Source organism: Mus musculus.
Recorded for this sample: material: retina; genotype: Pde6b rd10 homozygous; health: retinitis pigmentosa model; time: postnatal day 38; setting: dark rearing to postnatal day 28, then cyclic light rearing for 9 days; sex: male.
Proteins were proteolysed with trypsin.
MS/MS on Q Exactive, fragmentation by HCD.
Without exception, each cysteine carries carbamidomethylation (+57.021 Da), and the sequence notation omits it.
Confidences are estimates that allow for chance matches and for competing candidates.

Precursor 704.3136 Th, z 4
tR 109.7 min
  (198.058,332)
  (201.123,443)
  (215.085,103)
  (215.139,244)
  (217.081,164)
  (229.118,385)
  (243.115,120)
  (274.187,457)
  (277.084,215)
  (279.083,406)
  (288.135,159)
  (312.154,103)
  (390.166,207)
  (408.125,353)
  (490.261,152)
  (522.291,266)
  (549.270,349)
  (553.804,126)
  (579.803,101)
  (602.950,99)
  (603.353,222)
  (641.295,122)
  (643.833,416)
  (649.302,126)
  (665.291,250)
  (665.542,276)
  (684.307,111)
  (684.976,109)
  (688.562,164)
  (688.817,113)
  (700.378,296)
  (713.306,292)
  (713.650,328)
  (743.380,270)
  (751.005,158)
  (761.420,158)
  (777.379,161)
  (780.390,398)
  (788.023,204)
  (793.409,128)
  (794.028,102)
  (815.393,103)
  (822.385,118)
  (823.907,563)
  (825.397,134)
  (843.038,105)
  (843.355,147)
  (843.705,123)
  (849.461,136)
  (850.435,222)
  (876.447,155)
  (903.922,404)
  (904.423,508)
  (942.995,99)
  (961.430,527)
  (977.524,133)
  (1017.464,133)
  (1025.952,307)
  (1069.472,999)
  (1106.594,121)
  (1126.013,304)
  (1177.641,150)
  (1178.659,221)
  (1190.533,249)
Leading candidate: GVMM(ox)ELSEDCSCIQDRFHLSEVR, 85% or GVM(ox)MELSEDCSCIQDRFHLSEVR, 15%
The peaks do not settle the modification site.
Modified residues: oxidation on M4; Molecular formula: C114H184N34O41S4; Monoisotopic mass: 2813.2241 Da; Precursor mass error: +0.4 ppm; From protein: Gamma-crystallin C (Crygc, Q61597); Residues: 100-122; Organism: Mus musculus; Measured neutral mass: 2813.225 Da
Peak assignments (best match):
m/z 1069.472: y17++
m/z 823.907: y13++
m/z 961.430: y15++
m/z 904.423: y14++ M+1
m/z 274.187: y2
m/z 201.123: internal-LS
m/z 643.833: y10++
m/z 279.083: internal-MM(ox)
m/z 903.922: y14++
m/z 780.390: y12++
m/z 229.118: internal-EV
m/z 408.125: internal-MM(ox)E
m/z 1025.952: y16++
m/z 1126.013: y18++
m/z 700.378: y11++
m/z 665.542: y21++++ M+1
m/z 522.291: y8++
m/z 665.291: y21++++
m/z 1190.533: y19++
m/z 603.353: y5
m/z 277.084: internal-M(ox)E
m/z 390.166: internal-M(ox)EL
m/z 217.081: internal-SE
m/z 288.135: b3
m/z 751.005: y18+++
m/z 490.261: y4
m/z 641.295: y15+++
m/z 684.307: y16+++
m/z 843.038: y20+++
m/z 815.393: y13-NH3++
m/z 794.028: y19+++
m/z 579.803: y9++
m/z 602.950: y14+++